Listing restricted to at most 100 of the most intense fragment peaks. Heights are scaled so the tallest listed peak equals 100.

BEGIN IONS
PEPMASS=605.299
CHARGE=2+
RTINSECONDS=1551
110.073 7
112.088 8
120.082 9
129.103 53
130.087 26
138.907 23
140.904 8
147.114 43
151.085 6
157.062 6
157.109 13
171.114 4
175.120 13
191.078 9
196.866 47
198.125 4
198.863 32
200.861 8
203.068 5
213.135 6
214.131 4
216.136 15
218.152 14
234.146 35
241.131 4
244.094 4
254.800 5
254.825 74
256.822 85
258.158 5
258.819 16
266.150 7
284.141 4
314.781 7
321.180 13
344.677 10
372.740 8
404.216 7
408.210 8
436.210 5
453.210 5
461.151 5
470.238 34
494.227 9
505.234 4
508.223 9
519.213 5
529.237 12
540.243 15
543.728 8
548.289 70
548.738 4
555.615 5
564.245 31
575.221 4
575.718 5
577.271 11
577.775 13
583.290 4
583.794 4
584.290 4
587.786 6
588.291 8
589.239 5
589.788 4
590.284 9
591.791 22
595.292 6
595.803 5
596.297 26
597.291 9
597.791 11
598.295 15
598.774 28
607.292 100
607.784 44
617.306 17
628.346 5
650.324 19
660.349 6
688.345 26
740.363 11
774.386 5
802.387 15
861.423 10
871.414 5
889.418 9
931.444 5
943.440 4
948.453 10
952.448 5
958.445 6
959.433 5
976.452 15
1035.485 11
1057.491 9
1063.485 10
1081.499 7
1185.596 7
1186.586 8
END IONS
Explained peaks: 147.114 is y(1)+, 234.146 is y(2)+, 321.180 is y(3)+, 408.210 is y(4)+, 740.363 is y(7)+, 952.448 is y(9)+, 258.158 is b(2)+, 470.238 is b(4)+, 617.306 is b(5)+, 688.345 is b(6)+, 344.677 is b(6)++, 802.387 is b(7)+, 889.418 is b(8)+, 976.452 is b(9)+, 1063.485 is b(10)+, 129.103 is y(1)-H2O+, 130.087 is y(1)-NH3+, 216.136 is y(2)-H2O+, 505.234 is y(5)-NH3+, 1035.485 is y(10)-H2O+, 241.131 is b(2)-NH3+, 453.210 is b(4)-NH3+, 871.414 is b(8)-H2O+, 436.210 is b(8)-H2O++, 958.445 is b(9)-H2O+, 959.433 is b(9)-NH3+, 660.349 is a(6)+, 861.423 is a(8)+, 948.453 is a(9)+, 596.297 is p-H2O++, 112.088 is Imm-R-NH3, 120.082 is Imm-F
Proposed sequence: RTPDFANSSSK (firm)
Mods: none
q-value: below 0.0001
Species: Candida albicans
Neutral mass: 1208.583 Da
Stretches of unproven order: R1-T2, P3-D4

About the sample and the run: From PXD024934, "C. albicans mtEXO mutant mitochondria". Material from Candida albicans was analysed. Conditions of this sample: material: isolated mitochondria; extract: FASP trypsin digest. enzyme=trypsin. Instrument and fragmentation method: LTQ Orbitrap Elite, HCD.